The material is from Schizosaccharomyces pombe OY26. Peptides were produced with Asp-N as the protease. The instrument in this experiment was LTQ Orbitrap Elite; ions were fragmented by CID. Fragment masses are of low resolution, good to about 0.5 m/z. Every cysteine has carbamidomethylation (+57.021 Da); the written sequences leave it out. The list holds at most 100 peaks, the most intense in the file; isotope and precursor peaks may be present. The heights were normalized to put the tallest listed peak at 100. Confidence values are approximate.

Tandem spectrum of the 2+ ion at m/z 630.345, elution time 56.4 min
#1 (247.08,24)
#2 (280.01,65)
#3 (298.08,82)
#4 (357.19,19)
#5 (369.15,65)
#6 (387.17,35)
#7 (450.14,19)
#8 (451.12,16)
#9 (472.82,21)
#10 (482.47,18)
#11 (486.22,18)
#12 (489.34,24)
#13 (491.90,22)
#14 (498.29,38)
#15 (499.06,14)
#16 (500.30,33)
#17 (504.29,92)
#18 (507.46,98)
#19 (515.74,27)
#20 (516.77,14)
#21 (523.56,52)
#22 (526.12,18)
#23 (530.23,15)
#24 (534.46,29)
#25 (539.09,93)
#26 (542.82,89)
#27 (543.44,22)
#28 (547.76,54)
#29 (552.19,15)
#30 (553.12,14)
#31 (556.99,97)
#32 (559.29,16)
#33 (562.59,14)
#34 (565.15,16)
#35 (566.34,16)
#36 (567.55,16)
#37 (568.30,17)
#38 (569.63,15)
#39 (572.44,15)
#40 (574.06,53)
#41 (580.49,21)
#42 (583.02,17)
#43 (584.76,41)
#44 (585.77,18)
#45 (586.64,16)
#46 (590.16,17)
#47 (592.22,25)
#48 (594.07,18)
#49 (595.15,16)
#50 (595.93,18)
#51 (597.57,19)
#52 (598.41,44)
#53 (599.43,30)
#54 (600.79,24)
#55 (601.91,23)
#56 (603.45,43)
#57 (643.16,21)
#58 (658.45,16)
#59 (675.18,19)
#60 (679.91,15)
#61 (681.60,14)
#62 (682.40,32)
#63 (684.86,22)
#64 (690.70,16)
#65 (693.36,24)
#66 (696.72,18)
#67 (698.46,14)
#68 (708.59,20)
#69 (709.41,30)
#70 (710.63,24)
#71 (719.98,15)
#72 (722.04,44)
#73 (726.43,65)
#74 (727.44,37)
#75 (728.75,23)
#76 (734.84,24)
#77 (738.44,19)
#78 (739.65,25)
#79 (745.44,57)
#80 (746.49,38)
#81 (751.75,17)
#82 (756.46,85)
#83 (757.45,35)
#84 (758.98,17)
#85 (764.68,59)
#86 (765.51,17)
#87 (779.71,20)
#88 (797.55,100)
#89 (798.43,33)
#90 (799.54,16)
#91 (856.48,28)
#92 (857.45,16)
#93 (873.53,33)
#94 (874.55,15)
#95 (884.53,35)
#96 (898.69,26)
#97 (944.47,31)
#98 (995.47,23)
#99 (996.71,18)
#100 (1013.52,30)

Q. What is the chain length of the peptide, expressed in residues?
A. Its length is 11 residues.

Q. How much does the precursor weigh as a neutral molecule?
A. Multiplying (m/z − 1.00728) by 2 gives a neutral mass of 1258.675 Da.

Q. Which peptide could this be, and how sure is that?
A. [+42.0106]-ATTAQKIKEVE
ID confidence: 99%

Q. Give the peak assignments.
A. 504.29 = y4 | 756.46 = b7 | 298.08 = b3-H2O | 369.15 = b4-H2O | 745.44 = y6 | 574.06 = y10(2+) | 523.56 = y9(2+) | 387.17 = b4 | 757.45 = b7 isotope | 884.53 = b8 | 873.53 = y7 | 944.47 = y8 | 1013.52 = b9 | 247.08 = y2 | 995.47 = b9-H2O | 738.44 = b7-H2O | 874.55 = y7 isotope